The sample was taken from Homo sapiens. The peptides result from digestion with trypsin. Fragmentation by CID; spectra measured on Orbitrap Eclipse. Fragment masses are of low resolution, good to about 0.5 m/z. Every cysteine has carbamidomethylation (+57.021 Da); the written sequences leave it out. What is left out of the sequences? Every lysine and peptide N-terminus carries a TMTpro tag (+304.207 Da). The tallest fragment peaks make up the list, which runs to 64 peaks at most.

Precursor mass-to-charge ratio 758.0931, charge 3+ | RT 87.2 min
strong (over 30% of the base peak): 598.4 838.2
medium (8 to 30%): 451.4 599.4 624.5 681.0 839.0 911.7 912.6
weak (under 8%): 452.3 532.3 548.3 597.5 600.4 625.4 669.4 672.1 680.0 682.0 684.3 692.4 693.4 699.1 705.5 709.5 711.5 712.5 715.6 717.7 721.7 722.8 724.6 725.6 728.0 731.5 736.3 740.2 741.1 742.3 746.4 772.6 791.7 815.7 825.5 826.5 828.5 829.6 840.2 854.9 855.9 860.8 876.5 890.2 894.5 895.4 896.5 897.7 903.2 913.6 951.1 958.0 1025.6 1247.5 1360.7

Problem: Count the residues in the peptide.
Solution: Number of residues: 15.

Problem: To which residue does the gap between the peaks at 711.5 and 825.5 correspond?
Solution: For a gap of 114.0, the match is asparagine (N), with residue mass 114.0.

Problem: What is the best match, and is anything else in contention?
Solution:
1. NLCPSGSNIISNLFK | secure

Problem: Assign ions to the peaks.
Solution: 451.4 -> y1, 598.4 -> y2, 711.5 -> y3, 825.5 -> y4, 912.6 -> y5, 1025.6 -> y6, 742.3 -> y11(2+), 692.4 -> b3, 624.5 -> b9(2+), 681.0 -> b10(2+), 724.6 -> b11(2+), 838.2 -> b13(2+), 911.7 -> b14(2+), 895.4 -> y5-NH3, 672.1 -> b10-H2O(2+), 452.3 -> y1 M+1, 599.4 -> y2 M+1, 693.4 -> b3 M+1, 712.5 -> y3 M+1, 826.5 -> y4 M+1, 896.5 -> y5-NH3 M+1, 913.6 -> y5 M+1

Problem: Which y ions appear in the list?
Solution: y1, y2, y3, y4, y5, y6 and y11.